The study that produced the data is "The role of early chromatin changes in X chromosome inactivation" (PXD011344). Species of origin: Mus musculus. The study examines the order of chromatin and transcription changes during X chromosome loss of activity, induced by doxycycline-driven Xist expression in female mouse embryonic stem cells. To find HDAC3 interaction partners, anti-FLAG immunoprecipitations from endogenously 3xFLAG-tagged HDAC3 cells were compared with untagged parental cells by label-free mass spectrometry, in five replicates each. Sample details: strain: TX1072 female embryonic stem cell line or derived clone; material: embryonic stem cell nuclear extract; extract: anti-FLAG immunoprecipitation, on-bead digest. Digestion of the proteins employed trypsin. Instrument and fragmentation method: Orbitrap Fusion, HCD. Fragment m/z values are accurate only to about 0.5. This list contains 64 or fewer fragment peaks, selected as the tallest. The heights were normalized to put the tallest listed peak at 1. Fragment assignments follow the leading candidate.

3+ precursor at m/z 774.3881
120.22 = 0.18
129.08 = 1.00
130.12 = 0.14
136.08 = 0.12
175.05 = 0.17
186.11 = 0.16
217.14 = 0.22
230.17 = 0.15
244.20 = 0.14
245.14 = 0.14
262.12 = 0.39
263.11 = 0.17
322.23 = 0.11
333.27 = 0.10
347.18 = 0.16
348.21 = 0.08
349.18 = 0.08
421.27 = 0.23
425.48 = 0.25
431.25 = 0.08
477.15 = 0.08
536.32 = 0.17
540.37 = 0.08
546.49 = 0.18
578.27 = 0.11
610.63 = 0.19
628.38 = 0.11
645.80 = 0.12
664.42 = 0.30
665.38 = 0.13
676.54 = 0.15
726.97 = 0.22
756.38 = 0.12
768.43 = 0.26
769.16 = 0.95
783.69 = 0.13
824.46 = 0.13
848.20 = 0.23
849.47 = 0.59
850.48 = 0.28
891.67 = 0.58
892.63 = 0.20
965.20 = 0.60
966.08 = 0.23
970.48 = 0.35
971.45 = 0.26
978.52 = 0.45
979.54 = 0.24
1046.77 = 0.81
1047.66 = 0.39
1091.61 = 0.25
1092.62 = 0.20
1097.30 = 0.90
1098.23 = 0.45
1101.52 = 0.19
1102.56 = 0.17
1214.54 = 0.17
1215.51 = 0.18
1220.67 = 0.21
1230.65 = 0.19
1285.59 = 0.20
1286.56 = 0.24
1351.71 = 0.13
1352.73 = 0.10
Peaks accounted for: 120.22 immonium F | 136.08 immonium Y | 175.05 y1 | 230.17 b2 | 322.23 y2 | 421.27 y3 | 425.48 y7^2+ | 536.32 y4 | 540.37 b4 | 546.49 y9^2+ | 664.42 y5 | 665.38 y5 iso1 | 676.54 y11^2+ | 726.97 y12^2+ | 756.38 b6 | 768.43 precursor-H2O^3+ | 783.69 y13^2+ | 848.20 y14^2+ | 849.47 y7 | 850.48 y7 iso1 | 891.67 y15^2+ | 965.20 y16^2+ | 970.48 b8 | 971.45 b8 iso1 | 978.52 y8 | 979.54 y8 iso1 | 1046.77 y17^2+ | 1091.61 y9 | 1092.62 y9 iso1 | 1097.30 y18^2+ | 1101.52 b9 | 1220.67 y10 | 1230.65 b10 | 1351.71 y11 | 1352.73 y11 iso1
First choice: KTYFSELTMELEGKQDVFR
Chance of being right: 99%
Alternative assignments: none close
Mods: none; Chemical formula: C104H161N25O33S; Calculated mass: 2320.1409 Da; Error: +0.7 ppm; Bond coverage: 17 of 18; Source protein: Microtubule-actin cross-linking factor 1, isoforms 1/2/3/4 (Macf1, Q9QXZ0); Organism: Mus musculus; Stretches of unproven order: G13-K14